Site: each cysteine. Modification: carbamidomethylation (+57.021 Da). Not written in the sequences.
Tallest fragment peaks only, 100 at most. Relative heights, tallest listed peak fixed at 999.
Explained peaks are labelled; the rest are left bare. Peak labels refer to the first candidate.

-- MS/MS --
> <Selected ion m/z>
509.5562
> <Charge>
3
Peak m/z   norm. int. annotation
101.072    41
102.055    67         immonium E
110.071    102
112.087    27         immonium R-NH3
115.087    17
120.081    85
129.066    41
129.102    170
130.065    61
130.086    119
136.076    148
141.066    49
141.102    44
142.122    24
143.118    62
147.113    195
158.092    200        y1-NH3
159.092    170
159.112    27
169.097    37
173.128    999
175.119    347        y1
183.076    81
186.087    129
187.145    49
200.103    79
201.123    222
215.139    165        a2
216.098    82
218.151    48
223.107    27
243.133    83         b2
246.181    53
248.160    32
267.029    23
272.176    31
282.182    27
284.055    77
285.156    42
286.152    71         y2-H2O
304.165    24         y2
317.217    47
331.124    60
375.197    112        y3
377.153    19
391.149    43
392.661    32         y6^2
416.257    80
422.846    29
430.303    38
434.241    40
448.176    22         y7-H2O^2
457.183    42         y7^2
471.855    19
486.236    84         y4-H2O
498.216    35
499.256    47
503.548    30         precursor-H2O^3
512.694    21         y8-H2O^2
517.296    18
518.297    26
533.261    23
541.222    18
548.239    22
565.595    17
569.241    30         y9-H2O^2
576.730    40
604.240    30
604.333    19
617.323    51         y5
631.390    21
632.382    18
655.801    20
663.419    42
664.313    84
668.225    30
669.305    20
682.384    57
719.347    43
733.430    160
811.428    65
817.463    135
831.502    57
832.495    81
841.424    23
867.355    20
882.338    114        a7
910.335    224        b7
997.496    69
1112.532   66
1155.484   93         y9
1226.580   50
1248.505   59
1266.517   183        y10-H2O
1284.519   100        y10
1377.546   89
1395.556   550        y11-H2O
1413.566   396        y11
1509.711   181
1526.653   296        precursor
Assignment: IEELEEELEAER + a calcium ion in place of two protons (+37.947 Da) (site open) (0.45); alternatively IEELEEEIEAER with a calcium ion in place of two protons (+37.947 Da) (unlocalised) (0.45)
Measured neutral mass: 1525.647 Da

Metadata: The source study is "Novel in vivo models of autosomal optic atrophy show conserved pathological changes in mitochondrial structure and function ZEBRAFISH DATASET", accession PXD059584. Species of origin: Danio rerio. Recorded for this sample: material: larval heads. Protease used: trypsin. Instrument for these spectra: Q Exactive. Multiply charged fragments may be listed at their singly charged m/z, since the data were charge-deconvoluted.